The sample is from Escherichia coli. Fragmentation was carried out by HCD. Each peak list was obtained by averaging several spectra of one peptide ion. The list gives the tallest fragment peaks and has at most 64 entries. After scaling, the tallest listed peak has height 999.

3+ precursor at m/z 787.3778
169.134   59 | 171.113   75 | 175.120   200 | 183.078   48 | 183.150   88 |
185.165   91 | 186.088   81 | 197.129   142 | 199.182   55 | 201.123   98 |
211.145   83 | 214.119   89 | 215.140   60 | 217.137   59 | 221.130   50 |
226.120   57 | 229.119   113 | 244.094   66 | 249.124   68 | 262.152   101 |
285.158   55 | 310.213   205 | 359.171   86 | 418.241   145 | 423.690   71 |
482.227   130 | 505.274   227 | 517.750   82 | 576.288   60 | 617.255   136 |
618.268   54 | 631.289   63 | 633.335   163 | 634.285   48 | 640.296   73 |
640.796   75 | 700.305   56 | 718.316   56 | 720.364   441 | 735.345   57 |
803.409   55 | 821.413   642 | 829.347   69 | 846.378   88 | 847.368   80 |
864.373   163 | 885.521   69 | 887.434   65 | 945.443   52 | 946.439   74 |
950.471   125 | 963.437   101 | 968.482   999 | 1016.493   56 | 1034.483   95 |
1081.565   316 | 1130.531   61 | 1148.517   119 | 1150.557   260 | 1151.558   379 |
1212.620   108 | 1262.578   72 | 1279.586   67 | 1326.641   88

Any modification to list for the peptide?
None.

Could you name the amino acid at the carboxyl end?
R (arginine).

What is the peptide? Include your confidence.
1. QDYNLTEVANMLFTSQSGVSR: 99%

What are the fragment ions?
171.113 [int(VA)], 175.120 [y1], 186.088 [int(AN)], 197.129 [int(LT-18)], 201.123 [int(EV-28)], 215.140 [int(LT)], 221.130 [int(FT-28)], 229.119 [int(EV)], 244.094 [b2], 249.124 [int(FT)], 262.152 [y2], 285.158 [int(VAN)], 359.171 [int(NML)], 418.241 [y4], 505.274 [y5], 617.255 [b5-17], 618.268 [b5-17 isotope], 633.335 [y6], 634.285 [b5], 718.316 [b6-17], 720.364 [y7], 803.409 [y8-18], 821.413 [y8], 846.378 [b7-18], 847.368 [b7-18 isotope], 864.373 [b7], 945.443 [b8-18], 950.471 [y9-18], 963.437 [b8], 968.482 [y9], 1034.483 [b9], 1081.565 [y10], 1148.517 [b10], 1212.620 [y11], 1326.641 [y12]

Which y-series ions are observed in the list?
y1, y2, y4, y5, y6, y7, y8, y9, y10, y11 and y12.

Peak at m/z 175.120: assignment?
Ion: y1. m/z: 175.120. Corresponds to the last residue (R), charge 1+.

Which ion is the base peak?
At m/z 968.482: y9, corresponding to the last 9 residues (FTSQSGVSR), charge 1+.

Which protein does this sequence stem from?
HTH-type transcriptional regulator cbl (cbl, Q47083), residues 15 to 35.